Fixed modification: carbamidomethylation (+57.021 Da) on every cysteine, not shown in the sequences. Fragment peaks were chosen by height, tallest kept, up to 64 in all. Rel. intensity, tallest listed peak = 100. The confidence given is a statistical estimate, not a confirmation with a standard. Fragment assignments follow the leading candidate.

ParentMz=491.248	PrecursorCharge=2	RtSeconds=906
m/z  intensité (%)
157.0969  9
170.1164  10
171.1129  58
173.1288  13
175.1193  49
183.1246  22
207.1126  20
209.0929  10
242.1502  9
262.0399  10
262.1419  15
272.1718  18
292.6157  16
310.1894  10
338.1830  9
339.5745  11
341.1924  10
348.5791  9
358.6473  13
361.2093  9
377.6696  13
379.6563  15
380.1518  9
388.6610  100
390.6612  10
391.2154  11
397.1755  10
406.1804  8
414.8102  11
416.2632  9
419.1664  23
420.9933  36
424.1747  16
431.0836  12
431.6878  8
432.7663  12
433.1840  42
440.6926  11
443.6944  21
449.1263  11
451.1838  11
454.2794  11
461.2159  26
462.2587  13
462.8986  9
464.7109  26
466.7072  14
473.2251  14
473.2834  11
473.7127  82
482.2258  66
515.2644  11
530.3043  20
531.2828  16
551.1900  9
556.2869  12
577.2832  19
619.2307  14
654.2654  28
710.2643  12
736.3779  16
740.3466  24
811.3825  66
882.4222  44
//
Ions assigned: 262.1419: y2; 361.2093: y3; 462.2587: y4; 577.2832: y5; 740.3466: y6; 811.3825: y7; 882.4222: y8; 171.1129: b2; 242.1502: b3
Leading candidate: VAAYDTVDK [near certain]
Modified residues: none
Formula: C43H68N10O16
Calculated mass: 980.4815 Da
Explained intensity: 20%
Residues the ladder does not order: D8-K9

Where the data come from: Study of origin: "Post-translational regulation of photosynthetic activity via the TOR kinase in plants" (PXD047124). Sample from Nicotiana benthamiana. Sample details: material: leaf; treatment: AZD-8055 (TOR inhibitor); dose: 10 µM. The protease used was trypsin. The spectra come from Q Exactive, and fragmentation was by HCD.